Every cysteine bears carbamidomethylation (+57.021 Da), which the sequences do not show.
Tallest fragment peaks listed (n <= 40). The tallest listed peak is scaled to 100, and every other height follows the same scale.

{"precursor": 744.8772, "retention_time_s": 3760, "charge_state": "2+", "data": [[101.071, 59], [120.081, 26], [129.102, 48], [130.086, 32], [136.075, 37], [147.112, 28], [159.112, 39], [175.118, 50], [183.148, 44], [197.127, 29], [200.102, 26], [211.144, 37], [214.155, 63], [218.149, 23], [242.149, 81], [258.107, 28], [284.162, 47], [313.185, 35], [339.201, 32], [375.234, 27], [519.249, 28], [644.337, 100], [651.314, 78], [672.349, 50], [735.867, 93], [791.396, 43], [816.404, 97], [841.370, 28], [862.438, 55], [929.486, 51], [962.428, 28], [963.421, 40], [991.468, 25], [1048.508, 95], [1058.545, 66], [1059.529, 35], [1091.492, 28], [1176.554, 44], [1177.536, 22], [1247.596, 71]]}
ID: QLAQGEAFPGDSIR
Confidence: 99%
Modifications: none
Formula: C64H101N19O22
Bonds covered: 9 of 13
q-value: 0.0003
Species: Marchantia polymorpha
Observed mass: 1487.740 Da
Peaks accounted for:
a1: 101.071
Imm-F: 120.081
y1: 175.118
internal AQ: 200.102
a2: 214.155
b2: 242.149
internal GEA: 258.107
b3: 313.185
y3: 375.234
y6: 644.337
precursor-H2O++: 735.867
y7: 791.396
y8: 862.438
y9: 991.468
y10: 1048.508
y11: 1176.554
y12: 1247.596

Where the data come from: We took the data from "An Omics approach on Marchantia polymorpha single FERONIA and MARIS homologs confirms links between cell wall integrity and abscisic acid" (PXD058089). The sample is from Marchantia polymorpha. Thalli with rhizoids ground, urea/DTT extraction, chloroform-methanol precipitation, trypsin digest; pooled library SCX StageTip fractionation; EASY-nLC 1200 C18 nanoLC, Q Exactive Plus, data-dependent Top15 HCD. Recorded for this sample: run type: fraction series; material: thallus with rhizoids; pooled conditions: Tak-1, Tak-2, Mpfer-1, Mpmri-1; extract: strong cation exchange fractionation; fraction: SCX fraction 6. Proteolytic enzyme: trypsin. The measurements used Q Exactive Plus as the mass spectrometer and HCD for fragmentation.